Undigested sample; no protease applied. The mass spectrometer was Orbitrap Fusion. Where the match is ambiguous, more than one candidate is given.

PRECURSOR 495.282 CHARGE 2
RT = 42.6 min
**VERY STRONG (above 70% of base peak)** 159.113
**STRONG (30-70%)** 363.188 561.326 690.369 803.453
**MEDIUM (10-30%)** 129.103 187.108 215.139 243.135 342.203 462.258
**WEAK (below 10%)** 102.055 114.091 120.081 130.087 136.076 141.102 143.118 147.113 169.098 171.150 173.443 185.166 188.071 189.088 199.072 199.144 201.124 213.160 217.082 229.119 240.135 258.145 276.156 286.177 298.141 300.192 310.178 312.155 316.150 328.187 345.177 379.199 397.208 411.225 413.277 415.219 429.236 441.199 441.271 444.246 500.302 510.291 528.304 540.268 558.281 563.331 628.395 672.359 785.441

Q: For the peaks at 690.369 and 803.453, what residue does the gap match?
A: Gap 113.084: leucine or isoleucine (L/I), residue mass 113.084.

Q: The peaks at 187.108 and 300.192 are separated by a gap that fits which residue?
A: The match is leucine or isoleucine (L/I): gap 113.084, residue mass 113.084.

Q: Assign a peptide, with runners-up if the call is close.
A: SVLEVVSEK
Certainty: 99%

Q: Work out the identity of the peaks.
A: 159.113 [a2], 803.453 [y7], 363.188 [y3], 690.369 [y6], 561.326 [y5], 243.135 [internal-LE], 187.108 [b2], 462.258 [y4], 342.203 [internal-VLE], 129.103 [y1-18], 215.139 [internal-LE-28], 147.113 [y1], 276.156 [y2], 672.359 [y6-18], 258.145 [y2-18], 217.082 [internal-SE], 229.119 [internal-EV], 201.124 [internal-EV-28], 130.087 [y1-17], 441.271 [internal-VLEV], 411.225 [b4-18], 328.187 [internal-EVV], 300.192 [b3], 310.178 [internal-EVV-18], 444.246 [y4-18], 785.441 [y7-18], 171.150 [internal-VV-28], 429.236 [b4], 415.219 [internal-EVVS], 199.144 [internal-VV], 189.088 [internal-SE-28], 345.177 [y3-18], 298.141 [internal-VSE-18], 102.055 [E immonium], 169.098 [b2-18], 185.166 [internal-VL-28], 510.291 [b5-18], 528.304 [b5], 199.072 [internal-SE-18], 316.150 [internal-VSE], 213.160 [internal-VL], 286.177 [internal-VVS]

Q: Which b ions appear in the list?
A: b2, b3, b4 and b5.

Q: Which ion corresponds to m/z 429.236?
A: m/z 429.236 represents b4, namely the first 4 residues (SVLE), charge 1+.

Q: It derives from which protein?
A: DNA helicase MCM8 (MCM8, Q9UJA3), residues 636 to 644.